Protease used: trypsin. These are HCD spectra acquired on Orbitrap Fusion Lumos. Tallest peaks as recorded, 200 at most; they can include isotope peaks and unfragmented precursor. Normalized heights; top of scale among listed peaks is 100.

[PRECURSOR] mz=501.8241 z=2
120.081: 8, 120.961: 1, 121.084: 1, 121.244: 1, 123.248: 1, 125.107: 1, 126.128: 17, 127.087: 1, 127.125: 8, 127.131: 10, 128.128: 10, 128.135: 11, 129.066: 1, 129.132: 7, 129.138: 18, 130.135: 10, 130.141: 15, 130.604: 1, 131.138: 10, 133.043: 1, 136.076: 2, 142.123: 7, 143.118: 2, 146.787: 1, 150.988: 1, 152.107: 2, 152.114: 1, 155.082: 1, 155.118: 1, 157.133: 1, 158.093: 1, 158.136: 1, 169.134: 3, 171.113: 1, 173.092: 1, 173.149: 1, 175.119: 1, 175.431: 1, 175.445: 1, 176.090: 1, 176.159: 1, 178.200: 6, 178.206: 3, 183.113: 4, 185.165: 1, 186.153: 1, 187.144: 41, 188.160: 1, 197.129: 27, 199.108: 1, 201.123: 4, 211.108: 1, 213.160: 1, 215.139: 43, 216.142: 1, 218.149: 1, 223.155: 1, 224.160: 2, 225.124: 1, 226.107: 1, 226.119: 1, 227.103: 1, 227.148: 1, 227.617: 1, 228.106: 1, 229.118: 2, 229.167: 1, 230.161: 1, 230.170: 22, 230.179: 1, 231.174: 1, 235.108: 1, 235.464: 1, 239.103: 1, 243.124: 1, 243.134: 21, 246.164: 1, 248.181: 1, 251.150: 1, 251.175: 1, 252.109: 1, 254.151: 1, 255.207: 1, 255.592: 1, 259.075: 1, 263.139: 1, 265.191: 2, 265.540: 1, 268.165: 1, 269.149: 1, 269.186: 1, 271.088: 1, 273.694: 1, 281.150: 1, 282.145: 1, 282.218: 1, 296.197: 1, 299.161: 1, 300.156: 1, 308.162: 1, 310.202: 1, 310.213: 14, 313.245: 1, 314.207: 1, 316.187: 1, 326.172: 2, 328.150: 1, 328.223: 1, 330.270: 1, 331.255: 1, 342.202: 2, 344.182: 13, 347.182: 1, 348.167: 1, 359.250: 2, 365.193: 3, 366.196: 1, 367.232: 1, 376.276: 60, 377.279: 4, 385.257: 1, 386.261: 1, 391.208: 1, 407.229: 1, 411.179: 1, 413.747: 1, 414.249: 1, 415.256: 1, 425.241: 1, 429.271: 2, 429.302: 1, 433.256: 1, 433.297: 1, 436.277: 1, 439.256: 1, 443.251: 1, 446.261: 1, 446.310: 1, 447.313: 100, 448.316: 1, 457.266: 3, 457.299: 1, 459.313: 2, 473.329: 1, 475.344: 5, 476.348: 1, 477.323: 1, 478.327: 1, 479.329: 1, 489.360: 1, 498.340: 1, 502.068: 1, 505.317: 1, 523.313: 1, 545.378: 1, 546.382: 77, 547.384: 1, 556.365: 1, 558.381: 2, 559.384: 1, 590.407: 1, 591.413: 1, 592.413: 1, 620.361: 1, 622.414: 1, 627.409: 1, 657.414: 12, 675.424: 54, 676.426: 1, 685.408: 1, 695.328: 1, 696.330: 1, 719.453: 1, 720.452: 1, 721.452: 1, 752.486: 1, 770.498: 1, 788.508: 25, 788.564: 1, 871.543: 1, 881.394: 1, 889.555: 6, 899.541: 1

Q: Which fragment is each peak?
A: y1 376.276 | y2 447.313 | y3 546.382 | y4 675.424 | y5 788.508 | y6 889.555 | b2 215.139 | b3 328.223 | b4 457.266 | y1-NH3 359.250 | y2-H2O 429.302 | y4-H2O 657.414 | y5-H2O 770.498 | y6-H2O 871.543 | y6-H2O^2+ 436.277 | b2-H2O 197.129 | b3-H2O 310.213 | b4-H2O 439.256 | a2 187.144 | a4 429.271 | int VA-CO 143.118 | int VA 171.113 | int EV-CO 201.123 | int EV-H2O 211.108 | int LE-H2O 225.124 | int EV 229.118 | int LE 243.134 | int EVA-H2O 282.145 | int EVA 300.156 | int TLE-H2O 326.172 | int LEV 342.202 | int TLE 344.182 | int TLEV 443.251 | intact tag 230.170 | tag reporter 126.128 | tag reporter 127.125 | tag reporter 127.131 | tag reporter 128.128 | tag reporter 128.135 | tag reporter 129.132 | tag reporter 129.138 | tag reporter 130.135 | tag reporter 130.141 | tag reporter 131.138 | b2 isotope 216.142 | intact tag isotope 231.174 | y1 isotope 377.279 | y2 isotope 448.316 | y3 isotope 547.384 | y4 isotope 676.426

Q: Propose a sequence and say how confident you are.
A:
1. ITLEVAK[TMT6plex] (prob. 99%)

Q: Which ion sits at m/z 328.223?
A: Assignment for m/z 328.223: b3, i.e. the first 3 residues (ITL), charge 1+.